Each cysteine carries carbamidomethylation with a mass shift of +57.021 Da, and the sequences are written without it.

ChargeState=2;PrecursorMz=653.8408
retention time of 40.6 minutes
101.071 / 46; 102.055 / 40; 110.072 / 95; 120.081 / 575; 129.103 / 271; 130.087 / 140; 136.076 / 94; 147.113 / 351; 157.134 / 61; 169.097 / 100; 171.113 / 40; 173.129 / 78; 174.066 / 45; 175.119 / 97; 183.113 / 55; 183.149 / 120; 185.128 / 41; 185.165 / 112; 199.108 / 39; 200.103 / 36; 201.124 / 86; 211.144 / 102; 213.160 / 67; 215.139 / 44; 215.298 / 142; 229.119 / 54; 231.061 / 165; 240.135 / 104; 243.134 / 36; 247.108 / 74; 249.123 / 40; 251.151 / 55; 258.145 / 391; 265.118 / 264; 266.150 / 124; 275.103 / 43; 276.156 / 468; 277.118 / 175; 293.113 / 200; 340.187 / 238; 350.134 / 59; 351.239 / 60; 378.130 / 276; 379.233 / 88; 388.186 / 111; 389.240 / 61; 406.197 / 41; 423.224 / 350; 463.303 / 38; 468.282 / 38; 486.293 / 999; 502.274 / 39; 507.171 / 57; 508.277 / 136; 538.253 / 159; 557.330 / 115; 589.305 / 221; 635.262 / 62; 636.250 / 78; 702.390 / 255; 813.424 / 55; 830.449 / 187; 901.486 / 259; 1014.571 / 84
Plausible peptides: {"EYLAQLSNNVR": "confident, 99%"}
Calculated monoisotopic mass: 1305.6677 Da; Precursor error: -0.5 ppm; Bonds covered: 7 of 10; From protein: Divergent protein kinase domain 2A (DIPK2A, Q8NDZ4); Position in protein: 420-430; Neutral mass: 1305.667 Da; Order not shown by the fragments: E1-Y2, N8-V10
Annotated peaks:
101.071: imm(Q)
102.055: a1
136.076: imm(Y)
175.119: y1
265.118: a2
275.103: b2-H2O
293.113: b2
388.186: b3-H2O
406.197: b3
502.274: y4
589.305: y5
702.390: y6
813.424: y7-NH3
830.449: y7
901.486: y8
1014.571: y9

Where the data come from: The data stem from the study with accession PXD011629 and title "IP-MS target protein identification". Experimental condition: material: SDS-PAGE gel band of immunoprecipitate; treatment: immunoprecipitation with monoclonal antibody; extract: antibody pull-down, in-gel digest. The digesting enzyme was trypsin. Dissociation method: HCD.